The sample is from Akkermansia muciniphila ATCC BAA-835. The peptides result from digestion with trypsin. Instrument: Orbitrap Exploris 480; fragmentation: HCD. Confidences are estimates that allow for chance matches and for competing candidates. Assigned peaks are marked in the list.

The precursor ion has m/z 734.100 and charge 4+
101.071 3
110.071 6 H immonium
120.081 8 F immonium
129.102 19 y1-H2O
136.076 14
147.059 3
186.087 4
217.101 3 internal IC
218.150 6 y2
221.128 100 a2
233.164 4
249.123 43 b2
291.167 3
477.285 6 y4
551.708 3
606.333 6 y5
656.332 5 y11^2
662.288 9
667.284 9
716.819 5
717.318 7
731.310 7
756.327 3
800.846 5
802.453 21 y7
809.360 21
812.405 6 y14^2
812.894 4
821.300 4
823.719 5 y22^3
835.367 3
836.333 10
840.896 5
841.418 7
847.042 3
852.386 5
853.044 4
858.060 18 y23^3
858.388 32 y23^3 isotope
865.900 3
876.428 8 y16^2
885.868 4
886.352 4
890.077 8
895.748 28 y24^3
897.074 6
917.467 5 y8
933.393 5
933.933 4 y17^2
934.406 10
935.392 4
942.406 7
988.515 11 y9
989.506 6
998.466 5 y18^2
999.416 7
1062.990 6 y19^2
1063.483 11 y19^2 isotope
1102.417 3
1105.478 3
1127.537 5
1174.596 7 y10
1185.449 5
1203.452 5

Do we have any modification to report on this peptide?
No.

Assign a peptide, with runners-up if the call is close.
1. TFICSEKEEDAGPTNHWADPVEMKAK | 0.90